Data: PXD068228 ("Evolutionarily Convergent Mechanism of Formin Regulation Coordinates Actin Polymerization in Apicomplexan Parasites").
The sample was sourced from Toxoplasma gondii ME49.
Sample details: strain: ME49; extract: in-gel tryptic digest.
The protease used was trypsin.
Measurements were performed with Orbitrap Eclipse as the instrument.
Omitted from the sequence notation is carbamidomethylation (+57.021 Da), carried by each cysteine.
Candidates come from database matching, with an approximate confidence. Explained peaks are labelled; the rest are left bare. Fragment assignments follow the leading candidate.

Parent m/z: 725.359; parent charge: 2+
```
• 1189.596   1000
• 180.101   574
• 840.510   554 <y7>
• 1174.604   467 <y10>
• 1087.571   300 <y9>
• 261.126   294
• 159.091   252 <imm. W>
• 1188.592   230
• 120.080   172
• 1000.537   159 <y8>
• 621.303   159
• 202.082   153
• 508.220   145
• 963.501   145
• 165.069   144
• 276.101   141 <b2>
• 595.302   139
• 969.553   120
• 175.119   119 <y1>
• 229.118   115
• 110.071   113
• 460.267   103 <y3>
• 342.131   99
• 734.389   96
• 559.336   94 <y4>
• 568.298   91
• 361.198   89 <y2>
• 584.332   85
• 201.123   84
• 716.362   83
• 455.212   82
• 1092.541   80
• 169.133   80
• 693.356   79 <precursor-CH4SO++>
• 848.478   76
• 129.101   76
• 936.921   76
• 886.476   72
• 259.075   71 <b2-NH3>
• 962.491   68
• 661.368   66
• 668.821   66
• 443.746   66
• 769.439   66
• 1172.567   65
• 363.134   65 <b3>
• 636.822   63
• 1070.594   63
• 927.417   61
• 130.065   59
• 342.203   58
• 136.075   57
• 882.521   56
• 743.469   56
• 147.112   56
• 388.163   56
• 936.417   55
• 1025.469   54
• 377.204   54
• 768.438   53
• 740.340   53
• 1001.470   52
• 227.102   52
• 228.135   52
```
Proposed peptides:
1. M(ox)QSSCPALVVWR [90%]
Elemental formula: C62H100N18O18S2 | Calculated monoisotopic mass: 1448.6904 Da | Matched intensity: 29% | Bond coverage: 8 of 11 | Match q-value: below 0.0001 | Stretches of unproven order: M1-Q2, P6-L8